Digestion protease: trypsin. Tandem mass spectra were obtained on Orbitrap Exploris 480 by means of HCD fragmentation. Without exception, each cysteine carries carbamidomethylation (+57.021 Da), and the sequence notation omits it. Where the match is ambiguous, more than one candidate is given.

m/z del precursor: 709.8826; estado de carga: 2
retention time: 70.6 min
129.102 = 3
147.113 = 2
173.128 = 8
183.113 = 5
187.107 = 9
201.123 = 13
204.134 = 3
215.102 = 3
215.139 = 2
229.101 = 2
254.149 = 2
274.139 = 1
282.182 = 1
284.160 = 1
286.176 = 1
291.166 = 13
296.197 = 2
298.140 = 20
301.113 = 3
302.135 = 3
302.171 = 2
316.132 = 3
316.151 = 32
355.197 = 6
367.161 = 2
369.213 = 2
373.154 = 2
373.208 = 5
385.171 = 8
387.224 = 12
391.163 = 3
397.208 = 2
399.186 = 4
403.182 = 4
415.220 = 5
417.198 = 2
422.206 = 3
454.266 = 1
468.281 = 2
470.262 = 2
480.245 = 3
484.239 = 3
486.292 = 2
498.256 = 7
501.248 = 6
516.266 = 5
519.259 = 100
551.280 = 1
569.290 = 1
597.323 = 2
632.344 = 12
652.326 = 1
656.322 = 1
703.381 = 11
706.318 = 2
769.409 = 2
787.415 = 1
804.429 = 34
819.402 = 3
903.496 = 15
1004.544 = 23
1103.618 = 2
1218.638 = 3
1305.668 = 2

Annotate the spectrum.
147.113: y1 | 204.134: y2 | 291.166: y3 | 422.206: y4 | 519.259: y5 | 632.344: y6 | 703.381: y7 | 804.429: y8 | 903.496: y9 | 1004.544: y10 | 1103.618: y11 | 1218.638: y12 | 1305.668: y13 | 201.123: b2 | 316.151: b3 | 415.220: b4 | 516.266: b5 | 787.415: b8 | 129.102: y1-H2O | 187.107: y2-NH3 | 274.139: y3-NH3 | 501.248: y5-H2O | 183.113: b2-H2O | 298.140: b3-H2O | 397.208: b4-H2O | 498.256: b5-H2O | 597.323: b6-H2O | 769.409: b8-H2O | 173.128: a2 | 387.224: a4 | 215.102: internal DV | 229.101: internal PM | 282.182: internal AIP | 284.160: internal TVT-H2O | 286.176: internal TAI | 302.135: internal SDV | 302.171: internal TVT | 316.132: internal PMS | 373.154: internal PMSG | 373.208: internal TVTA | 403.182: internal SDVT

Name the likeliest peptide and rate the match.
LSDVTVTAIPMSGK [99%]

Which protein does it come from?
methylated diphthine methylhydrolase (LOC113492194, A0A7E5VAP7), residues 13 to 26.

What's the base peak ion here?
m/z 519.259 = y5; the last 5 residues (PMSGK), charge 1+.

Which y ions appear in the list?
y1, y2, y3, y4, y5, y6, y7, y8, y9, y10, y11, y12 and y13.

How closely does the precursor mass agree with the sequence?
With a calculated m/z of 709.8816, the error comes to +1.4 ppm.